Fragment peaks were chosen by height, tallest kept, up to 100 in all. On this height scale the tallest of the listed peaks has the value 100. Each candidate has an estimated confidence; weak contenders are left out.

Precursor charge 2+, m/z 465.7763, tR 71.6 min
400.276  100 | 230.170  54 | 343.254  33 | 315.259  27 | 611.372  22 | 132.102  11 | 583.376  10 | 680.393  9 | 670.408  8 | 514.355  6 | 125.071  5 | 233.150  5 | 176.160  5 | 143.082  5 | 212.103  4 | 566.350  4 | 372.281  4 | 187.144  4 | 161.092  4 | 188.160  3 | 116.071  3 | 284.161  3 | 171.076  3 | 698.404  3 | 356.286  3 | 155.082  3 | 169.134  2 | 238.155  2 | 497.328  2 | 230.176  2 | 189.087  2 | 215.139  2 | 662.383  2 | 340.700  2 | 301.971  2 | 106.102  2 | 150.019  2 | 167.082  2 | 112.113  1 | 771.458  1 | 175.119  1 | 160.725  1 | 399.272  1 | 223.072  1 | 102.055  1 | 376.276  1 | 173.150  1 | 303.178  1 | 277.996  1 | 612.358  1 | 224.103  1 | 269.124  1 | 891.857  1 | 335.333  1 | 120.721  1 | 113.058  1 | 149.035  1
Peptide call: (+229.16)-IGPNSTL, probability 0.98
Molecular formula: C38[13C]4H72N9[15N]O13; Monoisotopic mass: 929.5385 Da; Explained intensity: 79%; Bonds covered: 6 of 6; Protein match: 39 kDa FK506-binding nuclear protein (Fkbp39, P54397); Organism: Drosophila melanogaster; Measured neutral mass: 929.538 Da; Residues whose order the peaks leave open: none
Assigned peaks:
132.102 → y1
155.082 → int. GP
161.092 → int. ST-CO
171.076 → int. ST-H2O
189.087 → int. ST
212.103 → int. PN
215.139 → y2-H2O
230.170 → intact tag
233.150 → y2
269.124 → int. GPN
315.259 → a1
343.254 → b1
372.281 → a2
400.276 → b2
497.328 → b3
583.376 → a4
611.372 → b4
670.408 → a5
680.393 → b5-H2O
698.404 → b5

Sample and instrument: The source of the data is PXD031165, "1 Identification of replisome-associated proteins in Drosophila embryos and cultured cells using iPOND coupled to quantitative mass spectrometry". Taxonomy: Drosophila melanogaster. Sample conditions: material: whole embryos; time: 3-5 h after egg laying (post-MZT); extract: iPOND streptavidin pull-down of EdU-labelled nascent chromatin; multiplexed conditions: EdU pulse and thymidine chase replicates. Digestion of the proteins employed trypsin. These are HCD spectra.